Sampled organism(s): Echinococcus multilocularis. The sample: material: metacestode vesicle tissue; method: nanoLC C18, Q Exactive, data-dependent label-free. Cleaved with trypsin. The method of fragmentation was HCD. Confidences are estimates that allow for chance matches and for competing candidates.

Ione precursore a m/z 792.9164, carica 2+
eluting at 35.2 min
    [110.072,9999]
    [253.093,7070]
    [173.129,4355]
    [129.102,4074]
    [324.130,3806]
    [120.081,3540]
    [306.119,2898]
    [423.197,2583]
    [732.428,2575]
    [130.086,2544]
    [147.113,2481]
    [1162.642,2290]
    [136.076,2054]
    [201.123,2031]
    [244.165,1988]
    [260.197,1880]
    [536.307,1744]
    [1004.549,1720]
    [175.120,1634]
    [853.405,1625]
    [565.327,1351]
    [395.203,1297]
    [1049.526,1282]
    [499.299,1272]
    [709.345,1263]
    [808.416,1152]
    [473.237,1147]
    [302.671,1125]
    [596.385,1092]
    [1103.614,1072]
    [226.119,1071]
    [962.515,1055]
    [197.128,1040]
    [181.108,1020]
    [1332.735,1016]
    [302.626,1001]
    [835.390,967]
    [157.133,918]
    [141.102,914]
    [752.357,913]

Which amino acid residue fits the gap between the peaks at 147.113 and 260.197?
The step is 113.084; leucine or isoleucine (L/I) has residue mass 113.084 and matches it.

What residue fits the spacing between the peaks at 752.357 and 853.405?
Observed difference: 101.048. Matching residue: threonine (T). Residue mass: 101.048.

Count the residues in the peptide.
14 residues long.

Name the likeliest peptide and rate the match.
- HDAVSIETPVFELK [99%]

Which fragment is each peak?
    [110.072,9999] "imm(H)"
    [253.093,7070] "b2"
    [173.129,4355] "SI-CO internal"
    [129.102,4074] "y1-H2O"
    [324.130,3806] "b3"
    [120.081,3540] "imm(F)"
    [306.119,2898] "b3-H2O"
    [423.197,2583] "b4"
    [732.428,2575] "y6"
    [130.086,2544] "y1-NH3"
    [147.113,2481] "y1"
    [1162.642,2290] "y10"
    [136.076,2054] "unknown"
    [201.123,2031] "SI internal"
    [244.165,1988] "unknown"
    [260.197,1880] "y2"
    [536.307,1744] "y4"
    [1004.549,1720] "unknown"
    [175.120,1634] "unknown"
    [853.405,1625] "b8"
    [565.327,1351] "unknown"
    [395.203,1297] "a4"
    [1049.526,1282] "b10"
    [499.299,1272] "unknown"
    [709.345,1263] "unknown"
    [808.416,1152] "unknown"
    [473.237,1147] "PVFE internal"
    [302.671,1125] "unknown"
    [596.385,1092] "unknown"
    [1103.614,1072] "unknown"
    [226.119,1071] "unknown"
    [962.515,1055] "y8"
    [197.128,1040] "PV internal"
    [181.108,1020] "unknown"
    [1332.735,1016] "y12"
    [302.626,1001] "unknown"
    [835.390,967] "b8-H2O"
    [157.133,918] "unknown"
    [141.102,914] "unknown"
    [752.357,913] "b7"

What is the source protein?
histidine--tRNA ligase (EmuJ_001008100, A0A068YCT0), residues 84 to 97.

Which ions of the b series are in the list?
b2, b3, b4, b7, b8 and b10.